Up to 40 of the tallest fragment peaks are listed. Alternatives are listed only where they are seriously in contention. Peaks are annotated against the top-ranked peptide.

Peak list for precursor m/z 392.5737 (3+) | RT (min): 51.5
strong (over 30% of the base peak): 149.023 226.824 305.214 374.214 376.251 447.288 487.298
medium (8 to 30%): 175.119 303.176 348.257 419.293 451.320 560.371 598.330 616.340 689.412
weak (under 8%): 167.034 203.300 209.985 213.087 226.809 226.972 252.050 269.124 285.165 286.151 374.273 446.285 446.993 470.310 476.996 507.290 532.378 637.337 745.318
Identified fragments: y1 175.119, y2 303.176, y3 374.214, y4 487.298, y5 616.340, b1 376.251, b2 447.288, b3 560.371, b4 689.412, y2-H2O 285.165, y2-NH3 286.151, y5-H2O 598.330, a1 348.257, a2 419.293, a3 532.378, intact tag 305.214
Assignment: (tmtpro)-AAIELAQR
Reliability: 99%
Mods: a TMTpro tag on the N-terminus | Molecular formula: C45[13C]7H91N13[15N]2O15 | Monoisotopic mass: 1174.6995 Da | Precursor mass error: -0.2 ppm | Intensity explained: 69% | Bonds covered: 7 of 7 | Precursor neutral mass: 1174.699 Da

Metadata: The protease here was trypsin. The measurements were made on Orbitrap Fusion Lumos.